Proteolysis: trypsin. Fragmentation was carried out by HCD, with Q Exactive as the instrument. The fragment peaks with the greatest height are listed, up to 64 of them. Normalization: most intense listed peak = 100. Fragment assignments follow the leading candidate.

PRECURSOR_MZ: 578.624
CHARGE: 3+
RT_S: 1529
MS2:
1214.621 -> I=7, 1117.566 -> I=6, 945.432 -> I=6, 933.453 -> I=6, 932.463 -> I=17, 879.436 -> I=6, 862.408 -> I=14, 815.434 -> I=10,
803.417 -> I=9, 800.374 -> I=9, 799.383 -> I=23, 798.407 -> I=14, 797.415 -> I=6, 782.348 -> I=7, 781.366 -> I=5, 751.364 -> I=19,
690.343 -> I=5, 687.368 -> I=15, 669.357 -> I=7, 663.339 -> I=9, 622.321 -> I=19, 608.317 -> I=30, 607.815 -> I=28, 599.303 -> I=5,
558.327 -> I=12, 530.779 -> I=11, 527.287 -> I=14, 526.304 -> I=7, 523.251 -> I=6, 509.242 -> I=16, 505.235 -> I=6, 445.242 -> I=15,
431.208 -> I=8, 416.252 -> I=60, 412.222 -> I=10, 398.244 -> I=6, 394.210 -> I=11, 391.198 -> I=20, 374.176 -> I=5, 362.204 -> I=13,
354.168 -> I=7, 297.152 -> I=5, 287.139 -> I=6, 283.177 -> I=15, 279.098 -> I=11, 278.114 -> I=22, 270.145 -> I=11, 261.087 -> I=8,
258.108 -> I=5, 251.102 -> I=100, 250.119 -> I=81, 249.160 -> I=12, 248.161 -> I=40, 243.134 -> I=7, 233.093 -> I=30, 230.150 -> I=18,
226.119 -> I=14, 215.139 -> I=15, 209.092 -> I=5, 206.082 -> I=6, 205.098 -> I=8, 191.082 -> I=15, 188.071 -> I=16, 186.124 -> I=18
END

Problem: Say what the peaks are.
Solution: 248.161 (y2), 416.252 (y4), 803.417 (y7), 530.779 (y9^2+), 1117.566 (y10), 1214.621 (y11), 607.815 (y11^2+), 278.114 (b2), 391.198 (b3), 230.150 (y2-18), 398.244 (y4-18), 526.304 (y5-18), 527.287 (y5-17), 599.303 (y11-17^2+), 261.087 (b2-17), 374.176 (b3-17), 250.119 (a2), 270.145 (PAT internal), 283.177 (PGK internal), 412.222 (EPGK internal), 608.317 (y11^2+ 13C)

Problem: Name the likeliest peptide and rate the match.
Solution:
- NYLEPGKEC[Carbamidomethyl]VQPATK, very high
Probable second peptide in the scan: DYQELM[Oxidation]NTK/2 at m/z 579.26, with 279.098 (b2), 362.204 (y3), 509.242 (y4), 622.321 (y5), 751.364 (y6)